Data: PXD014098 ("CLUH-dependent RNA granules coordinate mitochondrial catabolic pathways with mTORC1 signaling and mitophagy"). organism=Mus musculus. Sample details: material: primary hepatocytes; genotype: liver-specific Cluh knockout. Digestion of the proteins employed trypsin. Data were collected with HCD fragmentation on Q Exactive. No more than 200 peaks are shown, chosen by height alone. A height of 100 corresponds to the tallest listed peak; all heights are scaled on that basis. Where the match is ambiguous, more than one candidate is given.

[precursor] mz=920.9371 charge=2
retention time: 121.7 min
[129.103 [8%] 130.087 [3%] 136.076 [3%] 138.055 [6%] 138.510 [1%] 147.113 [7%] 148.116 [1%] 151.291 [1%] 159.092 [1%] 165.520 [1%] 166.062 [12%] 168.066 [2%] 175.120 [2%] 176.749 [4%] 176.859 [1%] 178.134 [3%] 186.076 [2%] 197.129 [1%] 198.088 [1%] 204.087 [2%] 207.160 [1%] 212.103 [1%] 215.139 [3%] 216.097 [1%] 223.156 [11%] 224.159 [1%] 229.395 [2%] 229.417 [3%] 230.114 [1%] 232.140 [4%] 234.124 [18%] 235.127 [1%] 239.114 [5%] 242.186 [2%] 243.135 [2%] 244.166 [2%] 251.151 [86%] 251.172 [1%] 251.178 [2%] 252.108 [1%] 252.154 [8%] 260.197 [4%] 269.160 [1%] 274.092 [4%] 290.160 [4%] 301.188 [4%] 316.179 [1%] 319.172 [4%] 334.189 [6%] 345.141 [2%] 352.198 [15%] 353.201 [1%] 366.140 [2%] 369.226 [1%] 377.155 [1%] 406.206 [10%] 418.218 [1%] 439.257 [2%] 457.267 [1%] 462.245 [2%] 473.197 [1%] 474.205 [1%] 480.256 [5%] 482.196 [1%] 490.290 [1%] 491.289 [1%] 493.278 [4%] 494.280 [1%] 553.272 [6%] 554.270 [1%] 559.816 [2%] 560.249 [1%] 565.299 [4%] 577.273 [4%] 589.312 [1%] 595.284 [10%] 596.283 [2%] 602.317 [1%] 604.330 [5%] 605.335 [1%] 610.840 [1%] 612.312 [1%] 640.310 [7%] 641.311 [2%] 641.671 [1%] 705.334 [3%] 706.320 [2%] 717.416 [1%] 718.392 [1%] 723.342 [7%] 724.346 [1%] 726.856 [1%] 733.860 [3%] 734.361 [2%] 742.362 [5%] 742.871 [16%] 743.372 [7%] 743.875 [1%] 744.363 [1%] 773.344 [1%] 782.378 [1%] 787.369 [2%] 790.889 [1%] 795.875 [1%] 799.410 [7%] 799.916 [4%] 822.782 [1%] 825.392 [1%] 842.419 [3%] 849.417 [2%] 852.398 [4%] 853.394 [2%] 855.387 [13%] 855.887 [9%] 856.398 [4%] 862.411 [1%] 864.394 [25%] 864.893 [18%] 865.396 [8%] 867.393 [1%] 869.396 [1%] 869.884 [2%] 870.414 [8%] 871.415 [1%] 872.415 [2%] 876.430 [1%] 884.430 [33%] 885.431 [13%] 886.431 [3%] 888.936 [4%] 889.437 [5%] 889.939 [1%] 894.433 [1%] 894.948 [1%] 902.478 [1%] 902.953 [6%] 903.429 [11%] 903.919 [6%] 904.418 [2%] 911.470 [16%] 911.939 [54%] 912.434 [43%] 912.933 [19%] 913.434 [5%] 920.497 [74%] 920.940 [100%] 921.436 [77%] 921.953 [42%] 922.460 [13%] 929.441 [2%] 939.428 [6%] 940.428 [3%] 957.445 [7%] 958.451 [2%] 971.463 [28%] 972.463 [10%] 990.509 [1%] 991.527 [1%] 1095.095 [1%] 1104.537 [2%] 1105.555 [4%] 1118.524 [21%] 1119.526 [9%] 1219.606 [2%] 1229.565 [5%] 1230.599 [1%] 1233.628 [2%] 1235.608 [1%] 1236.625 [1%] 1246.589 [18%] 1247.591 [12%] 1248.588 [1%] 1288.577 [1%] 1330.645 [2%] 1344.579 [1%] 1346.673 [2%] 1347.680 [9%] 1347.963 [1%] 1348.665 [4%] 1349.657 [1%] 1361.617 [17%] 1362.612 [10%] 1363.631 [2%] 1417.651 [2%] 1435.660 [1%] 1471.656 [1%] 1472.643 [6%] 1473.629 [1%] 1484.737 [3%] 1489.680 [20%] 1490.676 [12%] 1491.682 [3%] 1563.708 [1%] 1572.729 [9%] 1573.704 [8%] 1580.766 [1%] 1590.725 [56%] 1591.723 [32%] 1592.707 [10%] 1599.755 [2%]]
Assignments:
175.12 → y1
232.14 → y2
319.17 → y3
406.21 → y4
553.27 → y5
640.31 → y6
787.37 → y7
884.43 → y8
971.46 → y9
1118.52 → y10
1246.59 → y11
1361.62 → y12
1489.68 → y13
1590.73 → y14
795.88 → y14^2
864.39 → y15^2
251.15 → b2
352.20 → b3
480.26 → b4
595.28 → b5
723.34 → b6
870.41 → b7
957.45 → b8
1435.66 → b12
867.39 → y8-NH3
1229.57 → y11-NH3
1344.58 → y12-NH3
1471.66 → y13-H2O
1472.64 → y13-NH3
1572.73 → y14-H2O
1573.70 → y14-NH3
855.39 → y15-H2O^2
334.19 → b3-H2O
462.25 → b4-H2O
577.27 → b5-H2O
705.33 → b6-H2O
706.32 → b6-NH3
852.40 → b7-H2O
939.43 → b8-H2O
1417.65 → b12-H2O
1592.71 → b14-NH3
223.16 → a2
842.42 → a7
911.94 → precursor-H2O^2
920.94 → precursor^2
212.10 → internal-TQ-H2O
230.11 → internal-TQ
239.11 → internal-HT
345.14 → internal-TQD
473.20 → internal-TQDQ
224.16 → a2 iso1
353.20 → b3 iso1
596.28 → b5 iso1
641.31 → y6 iso1
724.35 → b6 iso1
853.39 → b7-H2O iso1
855.89 → y15-H2O^2 iso1
864.89 → y15^2 iso1
865.40 → y15^2 iso2
871.42 → b7 iso1
885.43 → y8 iso1
886.43 → y8 iso2
912.43 → precursor-H2O^2 iso1
912.93 → precursor-H2O^2 iso2
913.43 → precursor-H2O^2 iso3
921.44 → precursor^2 iso1
940.43 → b8-H2O iso1
958.45 → b8 iso1
972.46 → y9 iso1
1119.53 → y10 iso1
1247.59 → y11 iso1
1248.59 → y11 iso2
1362.61 → y12 iso1
1490.68 → y13 iso1
1491.68 → y13 iso2
1591.72 → y14 iso1
Likeliest peptide: LHTQDQFSPFSFSSGR
Confidence: 99%
Lower-ranked matches: none
PTMs: none
Intensity explained: 68%
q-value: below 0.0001
Protein match: Methylcrotonoyl-CoA carboxylase subunit alpha, mitochondrial (Mccc1, Q99MR8)
Residues: 524-539
Measured neutral mass: 1839.860 Da
Order not shown by the fragments: none